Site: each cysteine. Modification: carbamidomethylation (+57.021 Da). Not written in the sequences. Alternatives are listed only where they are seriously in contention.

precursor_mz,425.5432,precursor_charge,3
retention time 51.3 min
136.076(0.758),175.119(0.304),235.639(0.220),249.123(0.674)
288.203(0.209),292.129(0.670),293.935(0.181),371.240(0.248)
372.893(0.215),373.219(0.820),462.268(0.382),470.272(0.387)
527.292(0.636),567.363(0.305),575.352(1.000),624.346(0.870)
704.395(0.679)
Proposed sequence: YQFDPPGPPTR [0.99]
Theoretical neutral mass: 1273.6091 Da
Bonds covered: 6 of 10
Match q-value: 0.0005
Residues whose order the peaks leave open: Y1-Q2, F3-P5, P9-T10
What each peak is:
136.076(0.758) [imm(Y)],175.119(0.304) [y1],235.639(0.220) [y4^2+],249.123(0.674) [?]
288.203(0.209) [?],292.129(0.670) [b2],293.935(0.181) [?],371.240(0.248) [?]
372.893(0.215) [?],373.219(0.820) [y3],462.268(0.382) [?],470.272(0.387) [y4]
527.292(0.636) [y5],567.363(0.305) [?],575.352(1.000) [?],624.346(0.870) [y6]
704.395(0.679) [?]

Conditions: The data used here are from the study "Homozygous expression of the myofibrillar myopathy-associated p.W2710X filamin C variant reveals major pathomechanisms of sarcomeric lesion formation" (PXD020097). Taxonomy: Mus musculus. Digestion of the proteins employed trypsin. The mass spectrometer used for acquisition was Q Exactive.